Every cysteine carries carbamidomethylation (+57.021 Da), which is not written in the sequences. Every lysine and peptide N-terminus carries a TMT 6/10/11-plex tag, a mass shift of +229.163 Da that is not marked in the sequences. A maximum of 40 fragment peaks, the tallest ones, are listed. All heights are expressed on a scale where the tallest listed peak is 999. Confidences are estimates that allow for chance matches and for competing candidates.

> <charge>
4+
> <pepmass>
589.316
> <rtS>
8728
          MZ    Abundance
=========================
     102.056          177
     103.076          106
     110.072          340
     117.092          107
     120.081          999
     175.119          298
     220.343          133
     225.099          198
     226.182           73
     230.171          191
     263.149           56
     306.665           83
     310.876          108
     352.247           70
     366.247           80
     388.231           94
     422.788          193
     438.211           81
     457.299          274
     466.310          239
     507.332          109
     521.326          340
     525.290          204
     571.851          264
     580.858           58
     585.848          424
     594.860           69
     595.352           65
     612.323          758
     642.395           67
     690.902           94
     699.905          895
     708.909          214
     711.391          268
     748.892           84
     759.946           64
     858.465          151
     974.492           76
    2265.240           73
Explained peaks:
175.119	y1
388.231	y3
525.290	y4
263.149	y4(2+)
612.323	y5
306.665	y5(2+)
711.391	y6
858.465	y7
366.247	b3(2+)
422.788	b4(2+)
748.892	b9(2+)
457.299	b5-H3PO4(2+)
521.326	b6-H3PO4(2+)
585.848	b7-H3PO4(2+)
642.395	b8-H3PO4(2+)
699.905	b9-H3PO4(2+)
225.099	int SH
438.211	int VSHN
102.056	Imm-E
110.072	Imm-H
120.081	Imm-F
230.171	tag ion
ID: SGKLS[Phospho]QELDFVSHNVR (probable)
Molecular formula: C94[13C]8H167N26[15N]2O33P | Theoretical neutral mass: 2353.2197 Da | Matched intensity: 76% | Bonds covered: 8 of 15 | Measured neutral mass: 2353.235 Da

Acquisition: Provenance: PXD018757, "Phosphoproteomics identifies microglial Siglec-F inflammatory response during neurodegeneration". Sample: Mus musculus. Sample conditions: method: TMT labelled, phosphopeptide enrichment, LC-MS/MS. The peptides come from proteins digested with trypsin. Fragmentation | HCD.